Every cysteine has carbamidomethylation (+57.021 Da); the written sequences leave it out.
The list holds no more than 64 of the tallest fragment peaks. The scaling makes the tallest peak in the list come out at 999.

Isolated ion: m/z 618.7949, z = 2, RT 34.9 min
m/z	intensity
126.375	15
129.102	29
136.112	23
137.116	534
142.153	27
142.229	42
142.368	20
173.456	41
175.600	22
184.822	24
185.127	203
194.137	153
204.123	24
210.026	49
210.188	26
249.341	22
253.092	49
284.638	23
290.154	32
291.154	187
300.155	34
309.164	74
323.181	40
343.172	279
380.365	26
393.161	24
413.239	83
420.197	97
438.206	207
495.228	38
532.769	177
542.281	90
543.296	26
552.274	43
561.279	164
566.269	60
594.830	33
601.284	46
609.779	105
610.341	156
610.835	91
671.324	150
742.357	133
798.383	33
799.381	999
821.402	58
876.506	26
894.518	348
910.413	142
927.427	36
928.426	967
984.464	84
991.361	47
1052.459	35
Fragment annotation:
y1 +R(+10): 185.127
y2 +D: 300.155
y3 +I: 413.239
y4 +E: 542.281
y5 +E: 671.324
y6 +A: 742.357
y7 +G: 799.381
y8 +E: 928.426
y9++ +K(+8): 532.769
y10++ +G: 561.279
b3 +DGK(+8): 309.164
b4 +E: 438.206
b5 +G: 495.228
b6 +A: 566.269
b10: 1052.459
y8-H2O: 910.413
y10-H2O++: 552.274
b3-H2O: 291.154
b4-H2O: 420.197
internal-GK(+8): 194.137
internal-GK(+8)E: 323.181
Peptide call: DGK(+8)EGAEEIDR(+10) (prob. 99%)
Mods: a heavy SILAC label on K3 and a heavy SILAC label on R11; Molecular formula: C36[13C]12H79N9[15N]6O22; Theoretical neutral mass: 1235.5749 Da; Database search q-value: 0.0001; Source protein: Pre-mRNA-splicing factor 38B (PRPF38B, Q5VTL8); Taxon: Homo sapiens

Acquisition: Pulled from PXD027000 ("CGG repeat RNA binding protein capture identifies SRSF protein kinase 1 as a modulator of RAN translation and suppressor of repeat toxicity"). Sample source (organism): Homo sapiens. Sample details: strain: HEK293T; material: cells; extract: FLAG pull-down of PP7-tagged RNA. Proteins were digested with trypsin. Instrument: Orbitrap Fusion, HCD.